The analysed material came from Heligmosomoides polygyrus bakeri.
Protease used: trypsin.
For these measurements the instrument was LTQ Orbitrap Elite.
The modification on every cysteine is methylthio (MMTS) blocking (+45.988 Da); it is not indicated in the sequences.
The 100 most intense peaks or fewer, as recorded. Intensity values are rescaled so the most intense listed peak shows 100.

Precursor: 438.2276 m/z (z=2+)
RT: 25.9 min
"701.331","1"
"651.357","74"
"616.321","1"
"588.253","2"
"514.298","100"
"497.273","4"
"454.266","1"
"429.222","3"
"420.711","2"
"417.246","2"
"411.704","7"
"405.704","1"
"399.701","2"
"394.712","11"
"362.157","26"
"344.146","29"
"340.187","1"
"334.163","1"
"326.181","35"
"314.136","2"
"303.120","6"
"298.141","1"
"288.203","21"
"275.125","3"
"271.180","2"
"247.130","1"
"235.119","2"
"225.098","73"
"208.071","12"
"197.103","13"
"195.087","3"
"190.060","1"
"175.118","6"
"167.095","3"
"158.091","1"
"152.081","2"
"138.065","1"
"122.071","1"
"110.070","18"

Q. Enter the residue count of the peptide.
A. The peptide is 7 residues long.

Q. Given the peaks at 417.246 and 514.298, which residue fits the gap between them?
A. The interval measures 97.052 and matches proline (P), residue mass 97.053.

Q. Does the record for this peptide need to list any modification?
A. No modifications to list.

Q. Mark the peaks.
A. y4 = 514.298, y5 = 651.357, b2 = 225.098, y5 2+ = 326.181, b3-H2O = 344.146, b3 = 362.157, y2 = 288.203, imm. H = 110.070, a2 = 197.103, y6 2+ = 394.712, y1 = 175.118, y4-NH3 = 497.273, internal HH = 275.125, precursor-H2O 2+ = 429.222, b5 = 588.253, y3 = 417.246, internal HP = 235.119, internal HH-CO = 247.130, internal PEL = 340.187, a3 = 334.163, y1-NH3 = 158.091, b6 = 701.331

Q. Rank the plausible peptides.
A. SHHPELR (prob. 99%)

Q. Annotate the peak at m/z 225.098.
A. m/z 225.098 is assigned as b2, that is, the first 2 residues (SH), charge 1+.

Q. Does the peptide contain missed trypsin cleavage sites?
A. None present.

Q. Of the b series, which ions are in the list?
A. b2, b3, b5 and b6.